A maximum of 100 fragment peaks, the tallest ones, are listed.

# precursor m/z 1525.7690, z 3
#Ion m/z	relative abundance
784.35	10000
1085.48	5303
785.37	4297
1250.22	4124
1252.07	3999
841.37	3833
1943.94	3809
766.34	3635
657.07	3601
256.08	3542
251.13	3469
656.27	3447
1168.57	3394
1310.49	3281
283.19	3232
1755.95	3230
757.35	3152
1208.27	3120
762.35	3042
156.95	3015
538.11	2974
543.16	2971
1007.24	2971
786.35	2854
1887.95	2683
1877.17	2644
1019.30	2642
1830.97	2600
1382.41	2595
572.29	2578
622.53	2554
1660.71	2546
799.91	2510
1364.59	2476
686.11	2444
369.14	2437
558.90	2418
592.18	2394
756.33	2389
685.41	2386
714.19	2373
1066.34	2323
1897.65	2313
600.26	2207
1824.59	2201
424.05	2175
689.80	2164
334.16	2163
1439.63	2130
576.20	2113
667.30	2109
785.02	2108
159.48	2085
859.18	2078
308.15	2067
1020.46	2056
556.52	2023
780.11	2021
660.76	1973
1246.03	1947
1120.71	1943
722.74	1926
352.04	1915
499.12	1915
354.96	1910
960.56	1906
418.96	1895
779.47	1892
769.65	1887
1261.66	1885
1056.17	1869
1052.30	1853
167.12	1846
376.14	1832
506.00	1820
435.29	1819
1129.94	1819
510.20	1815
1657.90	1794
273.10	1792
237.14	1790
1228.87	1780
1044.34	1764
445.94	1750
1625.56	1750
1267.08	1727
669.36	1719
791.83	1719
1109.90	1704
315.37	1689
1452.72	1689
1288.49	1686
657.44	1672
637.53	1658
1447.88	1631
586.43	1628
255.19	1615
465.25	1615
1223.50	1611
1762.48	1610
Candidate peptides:
1) LHTDAFVPGQPFELQFLVLENEYQVFVNSKPIC[+57.0215]QFAH[+57.0215]R - 40%
Precursor neutral mass: 4574.285 Da
Assigned peaks:
b2+ 251.13
b3-H2O+ 334.16
b3+ or y2-NH3+ 352.04
y2+ 369.14
a5+ 510.20
b5+ 538.11
b12++ 656.27
b6-H2O+ 667.30
b6+ 685.41
a7+ 756.33
y12++ 757.35
b7-H2O+ 766.34
b7+ 784.35
b15++ 841.37
y8+ 1085.48
b12+ 1310.49
b13+ 1439.63
y13+ 1660.71
y15+ 1887.95

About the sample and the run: Protein cleavage by trypsin. The fragmentation method was HCD. Fragment m/z values are accurate only to about 0.5.